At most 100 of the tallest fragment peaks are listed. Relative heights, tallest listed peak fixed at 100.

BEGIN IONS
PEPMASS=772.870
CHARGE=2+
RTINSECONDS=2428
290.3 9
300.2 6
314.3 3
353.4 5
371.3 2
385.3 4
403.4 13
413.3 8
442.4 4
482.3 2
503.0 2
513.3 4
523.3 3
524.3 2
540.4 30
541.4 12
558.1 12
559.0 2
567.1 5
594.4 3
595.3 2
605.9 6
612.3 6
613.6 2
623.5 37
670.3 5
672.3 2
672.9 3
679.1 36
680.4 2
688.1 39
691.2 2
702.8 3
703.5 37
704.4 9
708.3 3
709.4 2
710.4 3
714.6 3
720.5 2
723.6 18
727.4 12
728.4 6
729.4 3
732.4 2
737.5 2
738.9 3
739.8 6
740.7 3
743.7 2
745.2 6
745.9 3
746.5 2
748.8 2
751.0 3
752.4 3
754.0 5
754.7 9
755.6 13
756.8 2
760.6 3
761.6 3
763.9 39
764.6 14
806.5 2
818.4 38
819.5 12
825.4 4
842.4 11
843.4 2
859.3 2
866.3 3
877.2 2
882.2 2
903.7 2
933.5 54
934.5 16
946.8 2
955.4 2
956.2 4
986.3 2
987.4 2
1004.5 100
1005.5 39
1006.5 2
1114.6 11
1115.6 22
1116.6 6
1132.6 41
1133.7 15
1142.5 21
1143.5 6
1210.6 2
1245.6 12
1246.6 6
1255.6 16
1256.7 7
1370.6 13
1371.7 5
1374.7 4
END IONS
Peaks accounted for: 290.3 [y2]; 300.2 [b3]; 403.4 [y3]; 413.3 [b4]; 513.3 [a5]; 540.4 [y4]; 541.4 [b5]; 594.4 [b6-H2O]; 612.3 [b6]; 623.5 [y10²⁺]; 679.1 [y11-H2O²⁺]; 688.1 [y11²⁺]; 703.5 [y5]; 704.4 [y5+i]; 710.4 [b7-NH3]; 723.6 [y12²⁺]; 727.4 [b7]; 728.4 [b7+i]; 763.9 [precursor-H2O²⁺]; 818.4 [y6]; 819.5 [y6+i]; 825.4 [b8-NH3]; 842.4 [b8]; 843.4 [b8+i]; 933.5 [y7]; 934.5 [y7+i]; 1004.5 [y8]; 1114.6 [a10 or y9-H2O]; 1115.6 [y9-NH3]; 1116.6 [y9-NH3+i]; 1132.6 [y9]; 1133.7 [y9+i]; 1142.5 [b10]; 1143.5 [b10+i]; 1245.6 [y10]; 1246.6 [y10+i]; 1255.6 [b11]; 1256.7 [b11+i]; 1370.6 [b12]; 1371.7 [b12+i]; 1374.7 [y11]
Proposed peptide: VAELQADDYHLDR
Posterior probability: 0.99
Modified residues: none; Elemental formula: C66H101N19O24; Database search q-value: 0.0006; Order not fixed by the main ion series: none

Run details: Sample from Magallana gigas. Experimental condition: material: gill mitochondria. Digestion: trypsin. Fragmentation = CID. MS2 resolution: low (0.5 m/z tolerance).